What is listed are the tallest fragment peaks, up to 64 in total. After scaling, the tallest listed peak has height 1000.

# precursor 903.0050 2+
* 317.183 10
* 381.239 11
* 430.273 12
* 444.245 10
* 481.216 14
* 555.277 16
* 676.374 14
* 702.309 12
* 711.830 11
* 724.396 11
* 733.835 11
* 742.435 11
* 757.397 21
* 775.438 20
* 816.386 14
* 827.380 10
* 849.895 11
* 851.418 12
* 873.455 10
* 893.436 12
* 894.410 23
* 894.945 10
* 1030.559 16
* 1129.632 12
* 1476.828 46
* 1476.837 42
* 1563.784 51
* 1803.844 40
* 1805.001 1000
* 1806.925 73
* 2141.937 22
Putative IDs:
  LGASPLHVDLATLQELK (prob. 60%)
  anything else (prob. 40%)
Peak identities: 676.37 b7, 775.44 b8, 1030.56 y9, 1129.63 y10, 1476.84 y13, 1805.00 p

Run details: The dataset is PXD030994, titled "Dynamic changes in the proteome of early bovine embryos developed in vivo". The specimen is from Bos taurus. Recorded for this sample: strain: Holstein (donor dams); material: pooled embryos; setting: developed in vivo; time: blastocyst. Protease for the digest: trypsin. Measured on timsTOF Pro.